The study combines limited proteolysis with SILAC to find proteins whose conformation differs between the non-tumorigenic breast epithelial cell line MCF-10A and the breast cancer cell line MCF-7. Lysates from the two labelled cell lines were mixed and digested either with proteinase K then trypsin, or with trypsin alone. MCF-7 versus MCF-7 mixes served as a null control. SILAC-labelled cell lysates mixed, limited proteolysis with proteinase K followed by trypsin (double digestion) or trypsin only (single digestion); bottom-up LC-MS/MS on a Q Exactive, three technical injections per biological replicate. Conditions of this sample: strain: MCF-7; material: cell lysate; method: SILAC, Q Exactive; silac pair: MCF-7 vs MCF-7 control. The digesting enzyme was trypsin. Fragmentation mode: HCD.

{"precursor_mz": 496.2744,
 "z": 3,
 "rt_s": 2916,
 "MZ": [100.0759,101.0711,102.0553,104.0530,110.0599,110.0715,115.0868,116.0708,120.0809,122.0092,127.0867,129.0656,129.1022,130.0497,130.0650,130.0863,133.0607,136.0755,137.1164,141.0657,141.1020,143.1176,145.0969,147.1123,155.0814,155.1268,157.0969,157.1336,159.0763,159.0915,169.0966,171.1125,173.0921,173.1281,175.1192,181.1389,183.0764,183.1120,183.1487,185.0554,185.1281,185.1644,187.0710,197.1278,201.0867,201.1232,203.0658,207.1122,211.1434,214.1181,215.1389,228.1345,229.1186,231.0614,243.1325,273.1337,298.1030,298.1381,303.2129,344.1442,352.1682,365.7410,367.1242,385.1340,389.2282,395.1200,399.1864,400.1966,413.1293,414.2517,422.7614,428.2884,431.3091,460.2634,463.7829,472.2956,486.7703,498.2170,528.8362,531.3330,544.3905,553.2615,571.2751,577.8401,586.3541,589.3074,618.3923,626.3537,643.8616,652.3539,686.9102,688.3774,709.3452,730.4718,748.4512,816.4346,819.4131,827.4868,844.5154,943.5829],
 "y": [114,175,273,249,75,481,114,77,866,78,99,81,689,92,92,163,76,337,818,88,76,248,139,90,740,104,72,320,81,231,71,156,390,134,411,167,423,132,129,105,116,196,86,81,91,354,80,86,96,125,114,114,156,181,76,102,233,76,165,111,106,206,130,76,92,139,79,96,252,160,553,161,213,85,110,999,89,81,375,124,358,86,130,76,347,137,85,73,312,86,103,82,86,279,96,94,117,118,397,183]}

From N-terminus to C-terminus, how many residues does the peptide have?
Residues: 12.

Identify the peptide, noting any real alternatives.
EADDIVNWLKKR
ID confidence: very high
Runners-up: none close

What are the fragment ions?
102.0553	a1
159.0915	immonium W
173.0921	a2
175.1192	y1
183.0764	b2-18
201.0867	b2
298.1030	b3-18
303.2129	y2
344.1442	int. DDI
365.7410	y5^2
400.1966	int. VNW
413.1293	b4-18
414.2517	y6-17^2
422.7614	y6^2
431.3091	y3
463.7829	y7-17^2
472.2956	y7^2
528.8362	y8^2
544.3905	y4
577.8401	y9-17^2
586.3541	y9^2
643.8616	y10^2
730.4718	y5
827.4868	y6-17
844.5154	y6
943.5829	y7

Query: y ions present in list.
y1, y2, y3, y4, y5, y6, y7, y8, y9 and y10.

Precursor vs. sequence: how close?
m/z calculated: 496.2719. Resulting error: +5.0 ppm.

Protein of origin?
Protein disulfide-isomerase (P4HB, P07237), residues 121 to 132.